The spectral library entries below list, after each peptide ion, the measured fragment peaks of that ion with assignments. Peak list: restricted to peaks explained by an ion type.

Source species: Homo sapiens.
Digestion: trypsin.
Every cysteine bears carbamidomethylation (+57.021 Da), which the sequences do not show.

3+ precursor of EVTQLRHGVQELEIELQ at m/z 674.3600
147.076=42 y(1)
201.124=16 a(2)
243.134=13 y(2)-NH3
260.161=12 y(2)
312.156=10 b(3)-H2O
414.202=7 int GVQE
751.391=17 b(13)-H2O 2+
873.461=7 y(7)
881.461=14 b(15) 2+
921.497=9 b(8)
1020.561=10 b(9)
1148.627=10 b(10)
1277.661=37 b(11)
1362.759=9 a(12)
1390.741=24 b(12)
1519.788=100 b(13)
1632.865=19 b(14)
Reliability: high

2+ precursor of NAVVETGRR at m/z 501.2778
158.092=80 a(2)
175.119=100 y(1)
186.087=56 b(2)
245.151=10 y(4) 2+
257.162=8 a(3)
285.156=45 b(3)
388.241=9 y(3)
489.289=19 y(4)
600.317=5 y(5)-H2O
601.306=27 y(5)-NH3
618.330=23 y(5)
700.376=40 y(6)-NH3
717.400=48 y(6)
799.444=28 y(7)-NH3
816.468=43 y(7)
827.432=16 b(8)
Reliability: high